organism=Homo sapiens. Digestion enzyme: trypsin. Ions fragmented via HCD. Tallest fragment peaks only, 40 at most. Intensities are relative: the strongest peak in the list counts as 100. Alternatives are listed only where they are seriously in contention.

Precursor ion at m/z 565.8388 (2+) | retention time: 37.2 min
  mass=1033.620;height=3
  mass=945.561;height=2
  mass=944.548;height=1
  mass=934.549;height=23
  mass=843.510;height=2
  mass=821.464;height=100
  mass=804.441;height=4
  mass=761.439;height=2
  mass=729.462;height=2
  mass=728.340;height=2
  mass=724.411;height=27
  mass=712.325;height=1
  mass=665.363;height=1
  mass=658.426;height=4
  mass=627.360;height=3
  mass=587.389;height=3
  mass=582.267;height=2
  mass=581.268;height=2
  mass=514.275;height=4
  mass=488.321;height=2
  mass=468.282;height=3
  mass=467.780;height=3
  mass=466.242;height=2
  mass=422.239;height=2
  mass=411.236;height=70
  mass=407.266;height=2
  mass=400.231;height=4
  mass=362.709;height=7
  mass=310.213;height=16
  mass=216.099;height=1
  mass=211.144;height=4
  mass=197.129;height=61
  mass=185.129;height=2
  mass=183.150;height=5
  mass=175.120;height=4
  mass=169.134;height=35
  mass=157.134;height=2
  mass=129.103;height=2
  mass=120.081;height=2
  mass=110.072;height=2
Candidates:
* PVLPPINPQR: secure
Chemical formula: C52H87N15O13 | Theoretical neutral mass: 1129.6608 Da | Matched intensity: 90% | Bond coverage: 8 of 9 | From protein: Suppressor of fused homolog (SUFU, Q9UMX1) | Location: 322-331 | Protein's organism: Homo sapiens | Precursor neutral mass: 1129.663 Da
Fragment annotation: {"169.134": "a2", "175.120": "y1", "183.150": "LP-CO internal", "197.129": "b2", "211.144": "LP internal", "310.213": "b3", "362.709": "y6 2+", "400.231": "y3", "407.266": "b4", "411.236": "y7 2+", "422.239": "PPIN internal", "467.780": "y8 2+", "468.282": "y8 2+ M+1", "514.275": "y4", "627.360": "y5", "724.411": "y6", "804.441": "y7-NH3", "821.464": "y7", "934.549": "y8", "1033.620": "y9"}